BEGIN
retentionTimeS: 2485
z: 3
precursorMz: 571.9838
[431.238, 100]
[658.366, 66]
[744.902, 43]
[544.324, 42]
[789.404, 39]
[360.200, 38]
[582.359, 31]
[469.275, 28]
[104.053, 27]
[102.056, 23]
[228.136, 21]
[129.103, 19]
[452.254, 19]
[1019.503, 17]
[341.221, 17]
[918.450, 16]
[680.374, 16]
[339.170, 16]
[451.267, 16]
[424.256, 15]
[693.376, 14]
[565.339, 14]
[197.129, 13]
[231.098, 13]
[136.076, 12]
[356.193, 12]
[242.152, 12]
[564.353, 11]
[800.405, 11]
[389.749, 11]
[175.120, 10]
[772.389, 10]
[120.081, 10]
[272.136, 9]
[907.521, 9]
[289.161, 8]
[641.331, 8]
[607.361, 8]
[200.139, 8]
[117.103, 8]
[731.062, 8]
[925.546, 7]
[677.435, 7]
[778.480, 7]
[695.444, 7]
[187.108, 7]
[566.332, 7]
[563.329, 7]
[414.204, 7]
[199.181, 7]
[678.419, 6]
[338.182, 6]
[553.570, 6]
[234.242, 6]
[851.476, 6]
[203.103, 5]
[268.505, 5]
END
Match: QLNILITEMNLAANR
Match confidence: 0.99
Close rivals: none close
Modifications: none
Elemental formula: C73H128N22O23S
Calculated mass: 1712.9243 Da
Mass error: +3.0 ppm
Matched intensity: 75%
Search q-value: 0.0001
Precursor neutral mass: 1712.930 Da
Order not shown by the fragments: Q1-L2
Fragment assignments: {"imm. E": 102.06, "imm. M": 104.05, "y1": 175.12, "int(LN-CO)": 200.14, "int(TE-CO)": 203.10, "int(LN)": 228.14, "int(TE)": 231.10, "b2": 242.15, "y2-NH3": 272.14, "y2": 289.16, "b3-H2O": 338.18, "b3-NH3": 339.17, "int(LNI)": 341.22, "b3": 356.19, "y3": 360.20, "y4-NH3": 414.20, "y4": 431.24, "b4-H2O": 451.27, "b4-NH3": 452.25, "b4": 469.28, "y5": 544.32, "b5-H2O": 564.35, "b5-NH3": 565.34, "b5": 582.36, "y6-NH3": 641.33, "y6": 658.37, "b6-H2O": 677.44, "b6-NH3": 678.42, "b6": 695.44, "y7-NH3": 772.39, "b7-H2O": 778.48, "y7": 789.40, "b8-H2O": 907.52, "y8": 918.45, "b8": 925.55, "y9": 1019.50}

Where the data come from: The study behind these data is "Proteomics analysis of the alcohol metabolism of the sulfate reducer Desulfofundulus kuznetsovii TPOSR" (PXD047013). Organism of origin: Desulfofundulus sp. TPOSR. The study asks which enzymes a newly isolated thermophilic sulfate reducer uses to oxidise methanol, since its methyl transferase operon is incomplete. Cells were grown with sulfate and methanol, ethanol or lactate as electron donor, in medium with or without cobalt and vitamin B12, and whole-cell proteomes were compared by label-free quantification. Sample conditions: strain: TPOSR (DSM 110707); genome: GCF_011393055.1; material: cells; treatment: lactate (20 mM) as electron donor; time: mid-exponential phase. The protein sample was treated with trypsin for digestion. Peptides were fragmented with HCD and the spectra were recorded on Orbitrap Exploris 480.